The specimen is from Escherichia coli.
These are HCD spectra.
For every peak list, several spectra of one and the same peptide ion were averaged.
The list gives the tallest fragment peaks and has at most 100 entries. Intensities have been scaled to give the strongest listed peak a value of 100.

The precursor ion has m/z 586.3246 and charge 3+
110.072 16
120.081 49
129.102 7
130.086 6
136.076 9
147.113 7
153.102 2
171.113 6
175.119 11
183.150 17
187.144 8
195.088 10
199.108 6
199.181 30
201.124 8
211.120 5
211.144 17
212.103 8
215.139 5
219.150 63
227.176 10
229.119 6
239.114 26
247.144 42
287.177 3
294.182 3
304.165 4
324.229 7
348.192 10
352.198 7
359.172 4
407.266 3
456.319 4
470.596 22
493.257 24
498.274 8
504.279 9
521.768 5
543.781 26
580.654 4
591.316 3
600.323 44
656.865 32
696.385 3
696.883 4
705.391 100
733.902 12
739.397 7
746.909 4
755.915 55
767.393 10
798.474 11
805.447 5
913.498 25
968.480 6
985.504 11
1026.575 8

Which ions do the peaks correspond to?
y1+ at 175.12 | y2+ at 304.17 | y4++ at 287.18 | y8+ at 985.50 | y8++ at 493.26 | y9++ at 543.78 | y10++ at 600.32 | y11++ at 656.87 | y12++ at 705.39 | y12+++ at 470.60 | y13++ at 755.92 | y13+++ at 504.28 | y14++ at 805.45 | b2+ at 247.14 | b3+ at 348.19 | y8-NH3+ at 968.48 | y10-H2O++ at 591.32 | y12-H2O++ at 696.39 | y12-NH3++ at 696.88 | y13-H2O++ at 746.91 | a2+ at 219.15 | precursor-NH3+++ at 580.65 | int(TP-CO) at 171.11 | int(PL-CO) at 183.15 | int(LT-CO) at 187.14 | int(TP) at 199.11 | int(LL-CO) at 199.18 | int(VT) at 201.12 | int(PL) at 211.14 | int(LT) at 215.14 | int(LL) at 227.18 | int(PLL) at 324.23 | imm(F) at 120.08

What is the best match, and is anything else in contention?
FVTPLLTPGEEIRER
Confidence in the match: almost certain